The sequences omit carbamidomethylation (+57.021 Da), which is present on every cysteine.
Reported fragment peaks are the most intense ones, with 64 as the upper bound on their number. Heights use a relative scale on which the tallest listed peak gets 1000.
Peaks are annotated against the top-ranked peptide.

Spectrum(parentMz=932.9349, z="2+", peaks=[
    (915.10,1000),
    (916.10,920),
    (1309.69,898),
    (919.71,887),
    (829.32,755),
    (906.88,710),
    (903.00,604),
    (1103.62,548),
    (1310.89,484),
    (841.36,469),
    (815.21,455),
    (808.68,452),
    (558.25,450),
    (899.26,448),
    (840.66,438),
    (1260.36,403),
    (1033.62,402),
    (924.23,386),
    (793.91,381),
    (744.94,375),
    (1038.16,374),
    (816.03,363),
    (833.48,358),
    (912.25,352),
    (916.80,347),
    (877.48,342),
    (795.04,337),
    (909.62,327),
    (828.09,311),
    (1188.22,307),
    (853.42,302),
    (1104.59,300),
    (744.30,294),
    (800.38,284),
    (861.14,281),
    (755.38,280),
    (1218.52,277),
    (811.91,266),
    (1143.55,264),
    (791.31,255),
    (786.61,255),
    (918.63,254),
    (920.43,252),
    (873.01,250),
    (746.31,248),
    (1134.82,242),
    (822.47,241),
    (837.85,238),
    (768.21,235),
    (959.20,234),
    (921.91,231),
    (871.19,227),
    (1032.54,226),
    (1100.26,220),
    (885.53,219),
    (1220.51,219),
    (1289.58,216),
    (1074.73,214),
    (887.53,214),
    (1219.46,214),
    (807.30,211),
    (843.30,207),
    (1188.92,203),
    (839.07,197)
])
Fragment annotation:
791.31,y6+
919.71,y7+ +Q
1032.54,y8+ +L
1103.62,y9+ +A
1218.52,y10+ +D
1289.58,y11+ +A
811.91,y14++ +M[Oxidation]DA
833.48,b8+
1074.73,b10+ +LQ
558.25,b5-H2O+
744.30,b7-H2O+
1143.55,b11-H2O+
924.23,prec-H2O++
1104.59,y9+ isotope
1219.46,y10+ isotope
Match: ELM[Oxidation]DAADALQSWLEEK
Confidence in the match: probable
Mods: oxidation on M3
Formula: C80H125N19O30S
Calculated mass: 1863.8560 Da
Mass error: -0.4 ppm
Intensity explained: 22%
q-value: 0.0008
Protein: Uncharacterized protein (KP509_30G063000, A0A8T2R315)
Location: 786-801
Neutral mass: 1863.855 Da
Residues the ladder does not order: E1-L2, M3-A5, S11-K16

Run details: Organism of origin: Ceratopteris richardii. Sample details: run type: fraction series; material: frond extract; extract: native extract, size exclusion chromatography. The protease here was trypsin. Instrument: Orbitrap Fusion. Fragment m/z values are accurate only to about 0.5.